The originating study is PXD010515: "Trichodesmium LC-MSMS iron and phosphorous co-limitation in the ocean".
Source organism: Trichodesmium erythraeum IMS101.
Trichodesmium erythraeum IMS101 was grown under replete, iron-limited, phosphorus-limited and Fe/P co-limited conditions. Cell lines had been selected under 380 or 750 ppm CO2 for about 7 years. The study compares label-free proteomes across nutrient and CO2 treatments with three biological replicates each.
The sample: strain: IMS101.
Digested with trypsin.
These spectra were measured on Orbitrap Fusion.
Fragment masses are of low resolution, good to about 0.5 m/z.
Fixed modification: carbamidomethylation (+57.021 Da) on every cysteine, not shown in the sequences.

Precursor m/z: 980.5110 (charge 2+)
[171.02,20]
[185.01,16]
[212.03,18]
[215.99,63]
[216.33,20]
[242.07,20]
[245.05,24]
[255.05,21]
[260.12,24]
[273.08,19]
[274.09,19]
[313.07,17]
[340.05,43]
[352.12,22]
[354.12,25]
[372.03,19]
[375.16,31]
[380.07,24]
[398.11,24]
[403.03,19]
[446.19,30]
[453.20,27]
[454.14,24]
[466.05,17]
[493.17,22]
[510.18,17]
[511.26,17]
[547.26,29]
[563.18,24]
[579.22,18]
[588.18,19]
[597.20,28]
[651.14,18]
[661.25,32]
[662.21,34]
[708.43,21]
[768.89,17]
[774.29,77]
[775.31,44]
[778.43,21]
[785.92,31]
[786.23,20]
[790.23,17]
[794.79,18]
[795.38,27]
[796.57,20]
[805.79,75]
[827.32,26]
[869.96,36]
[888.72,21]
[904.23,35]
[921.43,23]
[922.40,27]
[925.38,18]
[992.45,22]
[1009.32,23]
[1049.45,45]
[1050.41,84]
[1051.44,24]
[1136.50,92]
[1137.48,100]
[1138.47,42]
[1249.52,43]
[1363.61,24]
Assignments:
mz,ion
215.99,b3
242.07,y2-H2O
260.12,y2
354.12,b5-H2O
372.03,b5
375.16,y3
446.19,y4
547.26,y5
579.22,b8-H2O
597.20,b8
661.25,y6
774.29,y7
775.31,y7 iso1
794.79,y16 2+
921.43,y8
992.45,y9
1049.45,y10
1136.50,y11
1249.52,y12
1363.61,y13
First choice: SGAVGPGANLSGAFLNTADLK
Confidence: 99%
Modified residues: none; Formula: C85H138N24O29; Mass error: +0.7 ppm; Bond coverage: 14 of 20; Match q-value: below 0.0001; Protein match: Pentapeptide repeat (Tery_4112, Q10XA4); Residues: 134-154; Taxon: Trichodesmium erythraeum; Observed mass: 1959.007 Da; Order taken from the database: S1-A3, V4-G5, P6-A8, L20-K21